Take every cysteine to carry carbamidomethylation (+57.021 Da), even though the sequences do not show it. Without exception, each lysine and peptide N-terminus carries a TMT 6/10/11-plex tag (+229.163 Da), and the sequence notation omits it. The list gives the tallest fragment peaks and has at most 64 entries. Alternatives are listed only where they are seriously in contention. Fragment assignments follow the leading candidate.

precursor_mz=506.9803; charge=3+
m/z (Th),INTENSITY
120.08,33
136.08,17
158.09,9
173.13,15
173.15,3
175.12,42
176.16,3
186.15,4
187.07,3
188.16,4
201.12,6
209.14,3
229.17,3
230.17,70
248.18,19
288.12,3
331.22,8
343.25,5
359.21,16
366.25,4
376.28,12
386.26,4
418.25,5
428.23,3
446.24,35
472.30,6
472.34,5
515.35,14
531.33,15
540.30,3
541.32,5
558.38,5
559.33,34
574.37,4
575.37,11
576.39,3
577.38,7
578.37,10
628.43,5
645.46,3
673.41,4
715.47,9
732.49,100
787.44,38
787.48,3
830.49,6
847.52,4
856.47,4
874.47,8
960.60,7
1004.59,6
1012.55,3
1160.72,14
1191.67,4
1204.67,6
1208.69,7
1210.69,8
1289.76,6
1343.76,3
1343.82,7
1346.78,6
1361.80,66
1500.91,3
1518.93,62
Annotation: 175.12 y1+, 645.46 y3+, 732.49 y4+, 847.52 y5+, 960.60 y6+, 1160.72 y8+, 359.21 b1+, 446.24 b2+, 559.33 b3+, 787.44 b5+, 874.47 b6+, 158.09 y1-NH3+, 515.35 y2-NH3+, 628.43 y3-NH3+, 715.47 y4-NH3+, 830.49 y5-NH3+, 472.30 y6-NH3++, 428.23 b2-H2O+, 541.32 b3-H2O+, 856.47 b6-H2O+, 331.22 a1+, 418.25 a2+, 531.33 a3+, 1518.93 parent+, 173.13 SI-CO internal, 201.12 SI internal, 558.38 SLK internal, 673.41 DSLK internal, 230.17 intact tag
Rank 1: ESILDSLKR, probability 99%
Formula: C61[13C]8H121N15[15N]2O20; Explained intensity: 66%; Bonds covered: 7 of 8; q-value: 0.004; Neutral mass: 1517.919 Da

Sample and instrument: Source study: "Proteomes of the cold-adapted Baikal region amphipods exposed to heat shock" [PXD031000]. Sample conditions: organism: Eulimnogammarus verrucosus; material: whole body; mixed conditions: heat shock (24.6 °C, 24 h), control 6 °C before and after exposition, pooled reference. Peptides were produced with trypsin as the protease. The peptides were measured on Q Exactive. Charge deconvolution was applied to those fragments whose charge was readable.